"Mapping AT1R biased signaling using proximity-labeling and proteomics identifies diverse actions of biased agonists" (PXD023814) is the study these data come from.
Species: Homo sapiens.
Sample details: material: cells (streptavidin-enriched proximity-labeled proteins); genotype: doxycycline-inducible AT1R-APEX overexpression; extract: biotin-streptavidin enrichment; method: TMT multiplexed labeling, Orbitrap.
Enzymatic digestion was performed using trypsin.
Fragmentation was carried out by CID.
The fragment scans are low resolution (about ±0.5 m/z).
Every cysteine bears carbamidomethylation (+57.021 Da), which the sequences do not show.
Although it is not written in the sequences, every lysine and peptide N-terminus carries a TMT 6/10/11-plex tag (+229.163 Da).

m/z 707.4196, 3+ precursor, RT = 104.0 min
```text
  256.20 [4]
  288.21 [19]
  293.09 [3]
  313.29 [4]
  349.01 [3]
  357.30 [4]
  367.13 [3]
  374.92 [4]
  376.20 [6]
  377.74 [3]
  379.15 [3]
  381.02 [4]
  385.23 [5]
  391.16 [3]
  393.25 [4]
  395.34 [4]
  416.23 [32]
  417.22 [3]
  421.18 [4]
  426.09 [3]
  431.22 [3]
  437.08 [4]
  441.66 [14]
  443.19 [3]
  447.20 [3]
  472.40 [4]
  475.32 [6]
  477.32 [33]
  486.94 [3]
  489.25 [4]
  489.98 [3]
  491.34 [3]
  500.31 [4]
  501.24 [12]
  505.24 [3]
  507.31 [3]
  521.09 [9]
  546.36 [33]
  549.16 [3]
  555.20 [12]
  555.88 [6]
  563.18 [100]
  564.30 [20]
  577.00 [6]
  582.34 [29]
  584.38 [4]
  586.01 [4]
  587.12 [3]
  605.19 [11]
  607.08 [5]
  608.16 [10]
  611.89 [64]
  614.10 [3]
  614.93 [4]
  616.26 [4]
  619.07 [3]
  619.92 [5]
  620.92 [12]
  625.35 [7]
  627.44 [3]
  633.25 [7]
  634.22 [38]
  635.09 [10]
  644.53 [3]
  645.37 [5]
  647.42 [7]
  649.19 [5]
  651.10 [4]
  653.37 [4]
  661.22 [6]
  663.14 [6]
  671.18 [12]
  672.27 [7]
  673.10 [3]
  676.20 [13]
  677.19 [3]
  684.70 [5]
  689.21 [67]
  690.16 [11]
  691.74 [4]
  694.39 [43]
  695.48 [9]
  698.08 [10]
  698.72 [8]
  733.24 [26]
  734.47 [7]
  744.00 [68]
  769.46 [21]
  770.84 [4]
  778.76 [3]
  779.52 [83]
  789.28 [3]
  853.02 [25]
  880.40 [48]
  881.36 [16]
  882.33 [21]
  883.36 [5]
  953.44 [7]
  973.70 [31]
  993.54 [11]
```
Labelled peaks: 288.21 y2 | 416.23 y3 | 417.22 y3 iso1 | 477.32 b7 2+ | 521.09 b8 2+ | 555.20 b9-H2O 2+ | 563.18 y4 | 611.89 b10-H2O 2+ | 620.92 b10 2+ | 634.22 y5 | 635.09 y5 iso1 | 676.20 y12 2+ | 694.39 b11 2+ | 698.08 b4 | 733.24 y6 | 744.00 b12 2+ | 769.46 b5 | 779.52 b13 2+ | 853.02 b14 2+ | 880.40 y7 | 881.36 y7 iso1 | 882.33 b6 | 883.36 b6 iso1 | 953.44 b7 | 973.70 b16 2+ | 993.54 y8
Ranked matches:
1) NQLLAIASSLFVAFQLR | 99%
Elemental formula: C96[13C]4H163N24[15N]O25 | Calculated monoisotopic mass: 2119.2356 Da | Intensity explained: 61% | Bond coverage: 13 of 16 | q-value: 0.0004 | Protein's organism: Homo sapiens